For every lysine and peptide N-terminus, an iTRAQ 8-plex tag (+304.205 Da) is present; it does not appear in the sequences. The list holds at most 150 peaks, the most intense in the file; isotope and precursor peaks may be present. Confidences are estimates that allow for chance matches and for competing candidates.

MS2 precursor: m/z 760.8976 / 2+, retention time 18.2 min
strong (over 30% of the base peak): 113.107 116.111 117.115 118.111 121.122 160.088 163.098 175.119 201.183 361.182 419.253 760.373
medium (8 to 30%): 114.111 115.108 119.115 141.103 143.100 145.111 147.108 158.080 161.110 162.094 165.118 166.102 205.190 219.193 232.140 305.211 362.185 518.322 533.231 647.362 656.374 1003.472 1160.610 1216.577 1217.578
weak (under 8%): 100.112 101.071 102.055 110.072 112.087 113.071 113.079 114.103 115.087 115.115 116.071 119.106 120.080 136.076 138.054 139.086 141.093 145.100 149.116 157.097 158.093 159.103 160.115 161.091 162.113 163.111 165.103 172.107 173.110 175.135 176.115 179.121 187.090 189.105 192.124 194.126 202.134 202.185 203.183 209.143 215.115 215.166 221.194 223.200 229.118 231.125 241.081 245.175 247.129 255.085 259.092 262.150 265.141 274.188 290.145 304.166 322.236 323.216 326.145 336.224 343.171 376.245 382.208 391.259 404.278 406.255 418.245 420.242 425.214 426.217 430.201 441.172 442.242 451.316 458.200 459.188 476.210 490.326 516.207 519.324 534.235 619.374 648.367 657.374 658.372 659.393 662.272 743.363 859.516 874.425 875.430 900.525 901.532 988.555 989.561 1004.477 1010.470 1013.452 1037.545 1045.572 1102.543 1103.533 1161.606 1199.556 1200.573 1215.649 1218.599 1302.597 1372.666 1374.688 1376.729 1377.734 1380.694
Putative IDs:
#1 NLEVLDGDEGR (confidence 0.99)
Calculated mass: 1519.7785 Da
Precursor error: +1.4 ppm
Backbone bonds with an ion: 6 of 10
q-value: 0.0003
Residues whose order the peaks leave open: L2-D6
Assignments:
tag reporter 116.111
y_3 361.182
tag reporter 113.107
tag reporter 121.122
tag reporter 118.111
tag reporter 117.115
b_1 419.253
y_1 175.119
y_2 232.140
tag reporter 114.111
tag reporter 119.115
tag reporter 115.108
y_5 533.231
y_3 13C 362.185
cleaved tag 305.211
b_8 1160.610
y_1-NH3 158.093
y_4 476.210
y_10 1102.543
imm(R-NH3) 112.087
b_6 988.555
y_4-H2O 458.200
b_8 13C 1161.606
y_3-H2O 343.171
y_2-NH3 215.115
b_6 13C 989.561
imm(E) 102.055
b_7 1045.572
y_4-NH3 459.188
a_1 391.259
tag reporter 119.106
y_5 13C 534.235
tag reporter 115.115
tag reporter 114.103
y_5-NH3 516.207

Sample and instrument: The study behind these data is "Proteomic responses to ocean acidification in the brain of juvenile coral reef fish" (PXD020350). The sample under study is from Acanthochromis polyacanthus. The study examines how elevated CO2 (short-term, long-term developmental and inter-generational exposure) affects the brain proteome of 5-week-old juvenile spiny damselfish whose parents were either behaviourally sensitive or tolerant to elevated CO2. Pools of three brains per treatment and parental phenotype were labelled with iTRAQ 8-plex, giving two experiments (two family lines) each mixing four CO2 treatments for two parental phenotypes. Sample details: material: whole brain; time: juvenile, 5 weeks old; extract: protein, tryptic peptides, SCX fractionated; mixed channels: control and elevated CO2 (short-term, long-term, inter-generational) for sensitive and tolerant parental phenotypes. Digestion protease: trypsin. The data come from Q Exactive HF.